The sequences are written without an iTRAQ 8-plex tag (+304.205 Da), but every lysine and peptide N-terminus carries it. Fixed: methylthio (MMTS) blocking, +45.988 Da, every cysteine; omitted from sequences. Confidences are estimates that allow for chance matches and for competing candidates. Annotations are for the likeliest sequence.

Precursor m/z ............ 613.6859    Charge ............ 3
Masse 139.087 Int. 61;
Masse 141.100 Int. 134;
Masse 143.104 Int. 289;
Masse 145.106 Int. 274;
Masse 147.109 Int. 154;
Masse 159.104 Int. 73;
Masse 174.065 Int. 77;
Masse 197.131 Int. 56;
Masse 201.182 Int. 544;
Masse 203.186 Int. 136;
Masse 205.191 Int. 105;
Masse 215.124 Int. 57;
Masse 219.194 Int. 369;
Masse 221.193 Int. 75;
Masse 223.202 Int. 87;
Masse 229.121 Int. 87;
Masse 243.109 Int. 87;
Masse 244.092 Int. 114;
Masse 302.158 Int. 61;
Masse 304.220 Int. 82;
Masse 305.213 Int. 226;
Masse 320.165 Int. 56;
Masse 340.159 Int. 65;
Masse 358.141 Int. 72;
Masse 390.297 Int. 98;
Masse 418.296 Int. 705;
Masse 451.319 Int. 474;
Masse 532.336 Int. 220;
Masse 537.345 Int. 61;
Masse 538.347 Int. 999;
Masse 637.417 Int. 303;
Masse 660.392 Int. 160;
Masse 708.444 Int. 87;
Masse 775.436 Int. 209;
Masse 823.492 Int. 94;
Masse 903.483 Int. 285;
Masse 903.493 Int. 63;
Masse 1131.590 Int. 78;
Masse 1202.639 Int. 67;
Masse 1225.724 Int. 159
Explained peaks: 451.319 is y(1) +K | 538.347 is y(2) +S | 637.417 is y(3) +V | 708.444 is y(4) +A | 823.492 is y(5) +D | 418.296 is b(1) +L | 532.336 is b(2) +N | 660.392 is b(3) +Q | 775.436 is b(4) +D | 903.483 is b(5) +Q | 1131.590 is b(7) +LD | 1202.639 is b(8) +A | 390.297 is a(1) | 243.109 is internal NQ | 244.092 is internal QD | 305.213 is whole tag
Top hit: LNQDQLDAVSK (confidence 99%)
Modified residues: only the fixed ones
Monoisotopic mass: 1838.0359 Da
Precursor mass error: -0.0 ppm
Share of listed intensity explained: 57%
Protein: Caprin-1 (CAPRIN1, Q14444)
Location: 88-98
Observed mass: 1838.036 Da

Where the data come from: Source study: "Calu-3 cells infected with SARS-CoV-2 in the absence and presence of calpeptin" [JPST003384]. Source species: Homo sapiens. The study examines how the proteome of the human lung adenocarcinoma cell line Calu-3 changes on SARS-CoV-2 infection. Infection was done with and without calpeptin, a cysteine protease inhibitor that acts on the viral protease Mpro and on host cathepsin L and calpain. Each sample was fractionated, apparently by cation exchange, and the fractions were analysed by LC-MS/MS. Sample conditions: strain: Calu-3; material: cells. Proteins were digested with trypsin. Data were collected on TripleTOF 5600.